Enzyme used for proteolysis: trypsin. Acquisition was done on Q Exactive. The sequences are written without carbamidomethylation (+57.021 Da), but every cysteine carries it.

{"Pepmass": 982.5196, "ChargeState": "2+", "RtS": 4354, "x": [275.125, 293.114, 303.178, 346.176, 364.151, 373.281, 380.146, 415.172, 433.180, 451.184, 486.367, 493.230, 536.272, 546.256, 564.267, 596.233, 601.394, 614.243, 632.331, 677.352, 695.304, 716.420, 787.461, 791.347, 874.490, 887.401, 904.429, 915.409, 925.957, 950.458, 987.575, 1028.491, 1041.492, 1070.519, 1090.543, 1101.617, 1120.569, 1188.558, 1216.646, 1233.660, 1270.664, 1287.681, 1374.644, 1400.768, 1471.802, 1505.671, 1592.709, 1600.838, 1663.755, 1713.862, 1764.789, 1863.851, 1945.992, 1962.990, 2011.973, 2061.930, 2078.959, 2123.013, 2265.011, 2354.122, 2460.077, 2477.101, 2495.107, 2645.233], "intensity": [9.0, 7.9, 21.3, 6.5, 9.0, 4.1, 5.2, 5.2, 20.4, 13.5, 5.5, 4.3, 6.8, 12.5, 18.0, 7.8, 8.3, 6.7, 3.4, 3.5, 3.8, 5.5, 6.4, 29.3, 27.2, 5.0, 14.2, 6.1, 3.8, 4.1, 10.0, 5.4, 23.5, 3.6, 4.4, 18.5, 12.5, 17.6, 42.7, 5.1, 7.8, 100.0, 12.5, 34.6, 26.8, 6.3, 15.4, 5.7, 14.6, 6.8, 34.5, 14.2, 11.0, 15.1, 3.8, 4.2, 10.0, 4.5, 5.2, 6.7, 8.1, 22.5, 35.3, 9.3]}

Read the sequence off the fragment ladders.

In neutral form, the 2+ precursor at m/z 982.5196 has a mass of 1963.025 Da.

Starting from water plus a proton (19.018), the y series reads from the C-terminus:
y ion 373.281: +354.263 = an unassigned stretch
y ion 486.367: +113.086 = L/I
y ion 601.394: +115.027 = D
y ion 716.420: +115.026 = D
y ion 787.461: +71.041 = A
y ion 874.490: +87.029 = S
y ion 987.575: +113.085 = L/I
y ion 1101.617: +114.042 = N
y ion 1216.646: +115.029 = D
y ion 1287.681: +71.035 = A
y ion 1400.768: +113.087 = L/I
y ion 1471.802: +71.034 = A
y ion 1600.838: +129.036 = E
From: last y ion; to: whole peptide (MH+); difference: 363.19 = an unassigned stretch

Beginning at a proton (1.007), read the b ions from the N-terminus:
b ion 493.230: +492.223 = an unassigned stretch
b ion 564.267: +71.037 = A
b ion 677.352: +113.085 = L/I
b ion 1090.543: +413.191 = an unassigned stretch

These steps get as far as [363.19]EALADNLSADDL[354.263], leaving the gaps open. L is written for L/I.

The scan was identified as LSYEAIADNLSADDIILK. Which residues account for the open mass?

363.19 Da is LSY, whose residues add up to 363.179.
354.263 Da is ILK, whose residues add up to 354.263.
The whole peptide comes to 1963.015 Da, against 1963.025 measured.

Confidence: 0.99
Ions assigned: 1287.681 -> y_12 | 1216.646 -> y_11 | 1400.768 -> y_13 | 874.490 -> y_8 | 1471.802 -> y_14 | 1101.617 -> y_10 | 564.267 -> b_5 | 451.184 -> internal-SYEA | 546.256 -> b_5-H2O | 987.575 -> y_9 | 364.151 -> internal-YEA | 601.394 -> y_5 | 293.114 -> internal-YE | 1270.664 -> y_12-NH3 | 536.272 -> a_5 | 346.176 -> b_3-H2O | 787.461 -> y_7 | 1600.838 -> y_15 | 716.420 -> y_6 | 486.367 -> y_4 | 380.146 -> internal-SYE | 1090.543 -> b_10 | 493.230 -> b_4 | 373.281 -> y_3 | 677.352 -> b_6